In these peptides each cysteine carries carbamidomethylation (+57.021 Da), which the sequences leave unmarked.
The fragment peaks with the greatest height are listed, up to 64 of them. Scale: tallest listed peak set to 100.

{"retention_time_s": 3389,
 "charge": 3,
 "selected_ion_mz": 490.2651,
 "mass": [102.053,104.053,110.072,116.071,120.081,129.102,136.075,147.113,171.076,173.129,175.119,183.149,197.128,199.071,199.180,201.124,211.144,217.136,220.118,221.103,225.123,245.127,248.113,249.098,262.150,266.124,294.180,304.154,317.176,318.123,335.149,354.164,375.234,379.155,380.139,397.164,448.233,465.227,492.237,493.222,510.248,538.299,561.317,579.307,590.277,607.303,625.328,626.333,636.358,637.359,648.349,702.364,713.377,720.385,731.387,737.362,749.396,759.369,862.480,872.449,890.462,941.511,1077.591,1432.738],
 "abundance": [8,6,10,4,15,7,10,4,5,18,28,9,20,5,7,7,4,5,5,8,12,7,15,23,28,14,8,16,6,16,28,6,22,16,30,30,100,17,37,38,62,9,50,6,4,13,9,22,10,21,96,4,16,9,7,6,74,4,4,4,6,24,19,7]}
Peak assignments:
175.119	y_1 +R
335.149	y_2 +C
448.233	y_3 +I
561.317	y_4 +L
648.349	y_5 +S
749.396	y_6 +T
862.480	y_7 +L
266.124	b_2 +QH
397.164	b_3 +M
510.248	b_4 +I
607.303	b_5 +P
304.154	b_5 2+
720.385	b_6 +L
318.123	y_2-NH3
731.387	y_6-H2O
248.113	b_2-H2O
249.098	b_2-NH3
379.155	b_3-H2O
380.139	b_3-NH3
492.237	b_4-H2O
493.222	b_4-NH3
590.277	b_5-NH3
579.307	a_5
173.129	int SL-CO
183.149	int IP-CO
201.124	int SL
211.144	int IP
104.053	imm M
110.072	imm H
Proposed peptide: QHMIPLTSLICR [0.99]
Calculated mass: 1467.7690 Da | Explained intensity: 67% | Bond coverage: 10 of 11 | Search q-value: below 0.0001 | Protein's organism: Sordaria macrospora | Precursor neutral mass: 1467.773 Da

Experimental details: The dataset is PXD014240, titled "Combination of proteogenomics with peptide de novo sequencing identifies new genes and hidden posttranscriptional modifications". Sample: Sordaria macrospora. Sample conditions: strain: R19027 (wild type); genotype: wild type; genome: PRJNA391581; material: mycelium; time: 7 days; medium: BMM liquid medium; method: trypsin digestion, pH 8. Enzyme used for proteolysis: trypsin.